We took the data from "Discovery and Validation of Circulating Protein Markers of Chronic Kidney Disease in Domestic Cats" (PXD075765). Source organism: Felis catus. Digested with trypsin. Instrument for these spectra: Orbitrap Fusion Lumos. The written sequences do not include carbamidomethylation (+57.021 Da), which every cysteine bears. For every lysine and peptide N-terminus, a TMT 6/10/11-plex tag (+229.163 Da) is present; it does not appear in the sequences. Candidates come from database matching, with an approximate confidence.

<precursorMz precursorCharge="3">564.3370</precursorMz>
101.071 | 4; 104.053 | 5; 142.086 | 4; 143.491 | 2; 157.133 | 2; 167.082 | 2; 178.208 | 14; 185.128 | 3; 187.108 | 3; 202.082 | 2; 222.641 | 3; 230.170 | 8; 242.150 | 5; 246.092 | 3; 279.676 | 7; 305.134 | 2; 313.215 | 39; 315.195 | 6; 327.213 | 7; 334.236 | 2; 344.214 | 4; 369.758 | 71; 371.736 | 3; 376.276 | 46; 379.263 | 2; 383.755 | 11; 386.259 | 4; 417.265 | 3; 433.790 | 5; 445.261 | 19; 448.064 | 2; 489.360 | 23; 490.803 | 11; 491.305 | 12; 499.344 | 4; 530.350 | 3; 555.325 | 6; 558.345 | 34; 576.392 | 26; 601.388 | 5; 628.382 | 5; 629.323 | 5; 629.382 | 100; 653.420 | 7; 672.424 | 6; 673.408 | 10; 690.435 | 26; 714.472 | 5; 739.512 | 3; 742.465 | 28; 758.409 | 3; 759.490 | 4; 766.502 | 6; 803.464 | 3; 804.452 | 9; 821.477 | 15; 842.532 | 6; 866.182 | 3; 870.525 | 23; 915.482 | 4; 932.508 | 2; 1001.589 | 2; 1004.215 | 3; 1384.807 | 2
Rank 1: NTLALQMNSLK
Est. probability: 99%
Mods: only the fixed ones
Molecular formula: C68[13C]8H133N17[15N]2O21S
Matched intensity: 62%
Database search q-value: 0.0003
Precursor neutral mass: 1689.989 Da
Order taken from the database: none
Peak annotations: 376.276 -> y1; 489.360 -> y2; 576.392 -> y3; 690.435 -> y4; 821.477 -> y5; 344.214 -> b1; 445.261 -> b2; 558.345 -> b3; 629.382 -> b4; 742.465 -> b5; 870.525 -> b6; 672.424 -> y4-18; 673.408 -> y4-17; 803.464 -> y5-18; 804.452 -> y5-17; 932.508 -> y6-17; 417.265 -> a2; 530.350 -> a3; 601.388 -> a4; 714.472 -> a5; 842.532 -> a6; 157.133 -> LA-28 internal; 185.128 -> LA internal; 202.082 -> NS internal; 242.150 -> LQ internal; 246.092 -> MN internal; 101.071 -> imm. Q; 104.053 -> imm. M; 230.170 -> tag ion